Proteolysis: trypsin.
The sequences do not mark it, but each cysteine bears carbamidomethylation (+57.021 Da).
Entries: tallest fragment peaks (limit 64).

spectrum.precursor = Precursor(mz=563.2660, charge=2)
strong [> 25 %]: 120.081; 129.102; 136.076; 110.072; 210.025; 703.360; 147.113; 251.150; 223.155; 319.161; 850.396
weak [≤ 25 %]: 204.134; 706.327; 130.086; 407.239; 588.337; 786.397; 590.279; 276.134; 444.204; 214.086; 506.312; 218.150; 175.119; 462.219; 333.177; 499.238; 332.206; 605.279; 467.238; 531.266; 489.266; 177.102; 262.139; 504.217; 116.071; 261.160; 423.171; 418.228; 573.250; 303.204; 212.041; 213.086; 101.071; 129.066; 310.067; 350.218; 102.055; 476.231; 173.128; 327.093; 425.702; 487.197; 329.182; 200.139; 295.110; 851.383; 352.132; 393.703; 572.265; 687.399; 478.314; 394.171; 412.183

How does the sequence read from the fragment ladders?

Precursor: m/z 563.2660; charge: 2+; neutral mass: 1124.517 Da.

Series: y; read from: C-terminus; start: water plus a proton (19.018):
y1 147.113: +128.095 = K
y2 262.139: +115.026 = D
y3 333.177: +71.038 = A
y4 462.219: +129.042 = E
y5 590.279: +128.060 = Q
y6 703.360: +113.081 = L/I
y7 850.396: +147.036 = M(+15.99)
Whole peptide (MH+) minus the last y ion: 275.13 = tentatively F + Q, or K + M(+15.99), order unknown

We read the b series from the N-terminus, starting from a proton (1.007):
b(n) 129.066: +128.059 = tentatively Q, or A + G, order unknown
b(n) 276.134: +147.068 = F
b(n) 423.171: +147.037 = M(+15.99)

So far the sequence reads <gap 128.059>FM[+15.9949]LQEADK, with masses in place of the unread parts. L = Leu or Ile.

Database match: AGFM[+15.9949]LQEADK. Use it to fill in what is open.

128.059: AG, 128.059 by calculation
Total: 1124.517 Da calculated, 1124.517 Da from the precursor.

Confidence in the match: very high, 99%
Assigned peaks: 101.07 (a2+), 102.06 (imm(E)), 120.08 (imm(F)), 129.07 (b2+), 129.10 (y1-H2O+), 130.09 (y1-NH3+), 147.11 (y1+), 262.14 (y2+), 276.13 (b3+), 333.18 (y3+), 352.13 (internal GFM[+15.9949]), 393.70 (y7-CH4SO++), 423.17 (b4+), 425.70 (y7++), 444.20 (y4-H2O+), 462.22 (y4+), 467.24 (y8-CH4SO++), 499.24 (y8++), 531.27 (p-CH4SO++), 572.27 (y5-H2O+), 573.25 (y5-NH3+), 590.28 (y5+), 703.36 (y6+), 786.40 (y7-CH4SO+), 850.40 (y7+)